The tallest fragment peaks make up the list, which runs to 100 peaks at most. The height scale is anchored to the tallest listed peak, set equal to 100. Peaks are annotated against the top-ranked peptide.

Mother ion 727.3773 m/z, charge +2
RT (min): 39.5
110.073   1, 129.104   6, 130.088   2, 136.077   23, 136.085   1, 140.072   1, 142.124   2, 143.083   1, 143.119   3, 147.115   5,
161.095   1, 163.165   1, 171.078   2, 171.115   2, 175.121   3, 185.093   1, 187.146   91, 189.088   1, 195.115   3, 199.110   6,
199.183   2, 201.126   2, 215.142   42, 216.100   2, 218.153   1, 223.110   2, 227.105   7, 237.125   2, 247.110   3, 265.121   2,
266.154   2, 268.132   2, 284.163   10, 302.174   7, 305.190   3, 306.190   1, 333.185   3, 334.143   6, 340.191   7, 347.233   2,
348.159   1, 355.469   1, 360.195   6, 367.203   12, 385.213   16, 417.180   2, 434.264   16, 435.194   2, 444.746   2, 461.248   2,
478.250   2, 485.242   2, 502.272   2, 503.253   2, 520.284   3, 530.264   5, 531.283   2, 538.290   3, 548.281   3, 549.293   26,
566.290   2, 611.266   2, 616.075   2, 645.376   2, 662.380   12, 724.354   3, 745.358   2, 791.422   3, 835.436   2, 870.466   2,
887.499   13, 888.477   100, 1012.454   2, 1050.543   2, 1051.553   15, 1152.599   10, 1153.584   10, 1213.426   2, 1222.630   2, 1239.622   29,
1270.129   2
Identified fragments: y1 +K at 147.115 | y3 +SI at 347.233 | y4 +S at 434.264 | y5 +N[+0.9840] at 549.293 | y6 +L at 662.380 | y7 +E at 791.422 | y8 +P at 888.477 | y8²⁺ at 444.746 | y9 +Y at 1051.553 | y10 +T at 1152.599 | y11 +S at 1239.622 | b2 +TL at 215.142 | b3 +S at 302.174 | b5 +TY at 566.290 | y1-H2O at 129.104 | y1-NH3 at 130.088 | y5-H2O at 531.283 | y8-H2O at 870.466 | b3-H2O at 284.163 | b4-H2O at 385.213 | b5-H2O at 548.281 | a2 at 187.146 | a5 at 538.290 | internal ST-CO at 161.095 | internal ST-H2O at 171.078 | internal ST at 189.088 | internal PE-CO at 199.110 | internal LS at 201.126 | internal PE at 227.105 | internal TY-CO at 237.125 | internal TY-H2O at 247.110 | internal TY at 265.121 | internal PEL at 340.191 | internal YPEL at 503.253 | imm. Y at 136.077
What it could be: {"TLSTYPELN[+0.9840]SSIK": "99%"}
Mods: deamidation on N9; Formula: C64H104N14O24; Intensity explained: 78%; Observed mass: 1452.740 Da; Order not shown by the fragments: T1-L2, S11-I12

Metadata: Organism(s): Homo sapiens. Fragmentation mode: HCD.